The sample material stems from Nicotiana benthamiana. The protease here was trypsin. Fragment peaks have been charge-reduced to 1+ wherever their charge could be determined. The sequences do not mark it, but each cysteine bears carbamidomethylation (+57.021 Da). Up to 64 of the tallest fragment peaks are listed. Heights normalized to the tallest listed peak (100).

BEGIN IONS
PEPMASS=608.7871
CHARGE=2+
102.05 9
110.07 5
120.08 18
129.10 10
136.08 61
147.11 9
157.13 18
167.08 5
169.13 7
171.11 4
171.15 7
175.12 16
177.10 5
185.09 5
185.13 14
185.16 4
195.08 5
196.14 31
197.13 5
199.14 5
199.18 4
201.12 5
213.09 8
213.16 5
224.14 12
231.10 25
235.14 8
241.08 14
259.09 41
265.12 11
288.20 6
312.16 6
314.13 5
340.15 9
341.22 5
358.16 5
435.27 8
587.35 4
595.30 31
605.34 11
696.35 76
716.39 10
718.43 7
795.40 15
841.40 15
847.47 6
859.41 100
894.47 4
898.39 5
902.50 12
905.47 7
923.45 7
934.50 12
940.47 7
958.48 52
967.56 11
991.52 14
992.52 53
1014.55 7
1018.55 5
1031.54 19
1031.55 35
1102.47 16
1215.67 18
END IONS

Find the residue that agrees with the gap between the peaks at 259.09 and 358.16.
The peaks are 99.07 apart, matching valine (V) with residue mass 99.07.

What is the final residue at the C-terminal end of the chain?
R (arginine).

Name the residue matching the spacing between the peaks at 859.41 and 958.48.
Gap 99.07: valine (V), residue mass 99.07.

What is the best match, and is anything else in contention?
EEVYTCFLR (0.99)

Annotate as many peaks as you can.
ion	m/z
a1	102.05
imm(F)	120.08
imm(Y)	136.08
y1	175.12
a2	231.10
b2-H2O	241.08
b2	259.09
internal-YT	265.12
y2	288.20
b3-H2O	340.15
b3	358.16
y3	435.27
y4	595.30
y5	696.35
y6-H2O	841.40
y6	859.41
y7-H2O	940.47
y7	958.48

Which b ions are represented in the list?
b2 and b3.

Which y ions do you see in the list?
y1, y2, y3, y4, y5, y6 and y7.

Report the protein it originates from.
WPP domain-associated protein-like isoform X1 (LOC104219028, A0A1U7VIS0, Nicotiana sylvestris), residues 543 to 551; it is shared, with other genes numbering 4.